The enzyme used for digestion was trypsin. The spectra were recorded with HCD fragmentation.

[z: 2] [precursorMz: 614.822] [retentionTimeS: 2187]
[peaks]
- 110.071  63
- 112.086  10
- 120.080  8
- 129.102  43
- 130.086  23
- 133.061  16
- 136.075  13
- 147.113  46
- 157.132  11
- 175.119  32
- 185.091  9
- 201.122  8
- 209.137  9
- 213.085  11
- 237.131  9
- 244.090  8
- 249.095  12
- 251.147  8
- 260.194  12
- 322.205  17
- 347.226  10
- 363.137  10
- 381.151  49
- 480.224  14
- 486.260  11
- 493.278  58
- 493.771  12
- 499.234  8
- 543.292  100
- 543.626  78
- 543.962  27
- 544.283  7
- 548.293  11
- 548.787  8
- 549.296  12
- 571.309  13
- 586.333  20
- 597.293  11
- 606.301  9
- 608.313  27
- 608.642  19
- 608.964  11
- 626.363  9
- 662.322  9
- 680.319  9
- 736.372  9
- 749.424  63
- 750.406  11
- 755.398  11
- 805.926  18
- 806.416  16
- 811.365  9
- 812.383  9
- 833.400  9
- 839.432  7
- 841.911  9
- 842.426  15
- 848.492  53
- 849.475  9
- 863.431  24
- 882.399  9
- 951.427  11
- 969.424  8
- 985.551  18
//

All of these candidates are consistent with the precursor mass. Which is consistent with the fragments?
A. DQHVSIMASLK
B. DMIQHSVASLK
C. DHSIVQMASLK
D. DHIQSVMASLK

Option A: DQHVSIMASLK.

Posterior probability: 0.99
Ion assignments: 147.113 (y1); 260.194 (y2); 347.226 (y3); 549.296 (y5); 749.424 (y7); 848.492 (y8); 985.551 (y9); 493.278 (y9++); 244.090 (b2); 381.151 (b3); 480.224 (b4); 811.365 (b7); 882.399 (b8); 129.102 (y1-H2O); 130.086 (y1-NH3); 548.293 (y10-H2O++); 548.787 (y10-NH3++); 363.137 (b3-H2O); 662.322 (b6-H2O); 951.427 (b9-H2O); 606.301 (p-NH3++); 201.122 (int(SI)); 110.071 (Imm-H)